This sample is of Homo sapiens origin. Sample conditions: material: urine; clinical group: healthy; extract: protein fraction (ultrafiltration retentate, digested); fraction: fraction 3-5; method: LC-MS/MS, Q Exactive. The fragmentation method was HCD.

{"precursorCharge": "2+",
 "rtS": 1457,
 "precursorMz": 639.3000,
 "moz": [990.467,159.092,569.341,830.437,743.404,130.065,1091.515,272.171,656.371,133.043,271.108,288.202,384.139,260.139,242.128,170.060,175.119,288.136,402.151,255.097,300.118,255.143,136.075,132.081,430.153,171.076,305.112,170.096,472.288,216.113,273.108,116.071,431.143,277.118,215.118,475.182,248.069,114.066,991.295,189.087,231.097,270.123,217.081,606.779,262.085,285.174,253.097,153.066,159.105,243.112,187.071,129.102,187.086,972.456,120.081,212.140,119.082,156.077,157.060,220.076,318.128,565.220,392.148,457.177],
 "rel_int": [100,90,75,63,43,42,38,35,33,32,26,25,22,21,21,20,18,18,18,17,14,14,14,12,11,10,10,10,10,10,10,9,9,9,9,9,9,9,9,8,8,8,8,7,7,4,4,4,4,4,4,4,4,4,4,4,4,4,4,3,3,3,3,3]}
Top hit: WTC(+57.02)SSSPSLPR (99%)
Chemical formula: C54H84N16O18S | Calculated mass: 1276.5870 Da | Mass error: -1.2 ppm | Explained intensity: 59% | Organism: Homo sapiens | Neutral mass: 1276.585 Da
Peak assignments: y9 = 990.47, immonium W = 159.09, y5 = 569.34, y8 = 830.44, y7 = 743.40, y10 = 1091.52, y2 = 272.17, y6 = 656.37, immonium C(cam) = 133.04, a2 = 260.14, y1 = 175.12, b2 = 288.14, y2-NH3 = 255.14, b3-H2O = 430.15, y4 = 472.29, int C(+57.02)S = 248.07, b2-H2O = 270.12, int TC(+57.02) = 262.09, y5^2+ = 285.17, y9-H2O = 972.46, int C(+57.02)S-CO = 220.08